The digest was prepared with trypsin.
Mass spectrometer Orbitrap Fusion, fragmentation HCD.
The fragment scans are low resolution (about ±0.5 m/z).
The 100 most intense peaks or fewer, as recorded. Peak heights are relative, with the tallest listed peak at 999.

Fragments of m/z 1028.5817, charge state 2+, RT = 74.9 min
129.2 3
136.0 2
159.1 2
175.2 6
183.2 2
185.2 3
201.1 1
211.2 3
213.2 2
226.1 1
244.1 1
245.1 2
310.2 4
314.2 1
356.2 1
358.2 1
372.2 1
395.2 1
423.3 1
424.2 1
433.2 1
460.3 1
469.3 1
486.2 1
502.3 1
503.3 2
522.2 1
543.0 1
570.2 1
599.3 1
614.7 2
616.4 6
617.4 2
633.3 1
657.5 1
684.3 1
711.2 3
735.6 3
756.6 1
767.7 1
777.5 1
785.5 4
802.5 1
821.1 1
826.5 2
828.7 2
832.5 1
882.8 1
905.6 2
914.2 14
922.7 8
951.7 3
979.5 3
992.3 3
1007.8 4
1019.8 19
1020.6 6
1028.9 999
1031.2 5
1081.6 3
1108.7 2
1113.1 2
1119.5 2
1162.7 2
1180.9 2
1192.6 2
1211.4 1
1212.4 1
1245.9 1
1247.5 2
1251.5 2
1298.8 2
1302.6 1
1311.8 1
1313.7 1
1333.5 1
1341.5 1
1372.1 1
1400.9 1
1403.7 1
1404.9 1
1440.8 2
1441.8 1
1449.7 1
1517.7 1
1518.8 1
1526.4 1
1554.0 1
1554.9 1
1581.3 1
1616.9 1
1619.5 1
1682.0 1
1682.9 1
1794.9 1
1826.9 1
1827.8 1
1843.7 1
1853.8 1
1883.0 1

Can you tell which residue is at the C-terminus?
Arginine, R.

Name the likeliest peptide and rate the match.
LVPLVNGVREFSEIQLSR (confidence 99%)

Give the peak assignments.
mz,ion
175.2,y1
185.2,a2
213.2,b2
244.1,y2-H2O
245.1,y2-NH3
310.2,b3
358.2,y3-NH3
423.3,b4
486.2,y4-NH3
503.3,y4
522.2,b5
599.3,y5-NH3
616.4,y5
617.4,y5 isotope
711.2,y12++
777.5,b14++
832.5,y7
922.7,y16++
979.5,y8
1019.8,prec-H2O++
1108.7,y9
1311.8,b12
1403.7,y12-NH3
1404.9,y12-NH3 isotope
1440.8,b13
1441.8,b13 isotope
1616.9,y14-NH3
1682.0,b15
1682.9,b15 isotope

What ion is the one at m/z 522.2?
m/z 522.2 corresponds to b5, i.e. the first 5 residues (LVPLV), charge 1+.

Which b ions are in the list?
b2, b3, b4, b5, b12, b13, b14 and b15.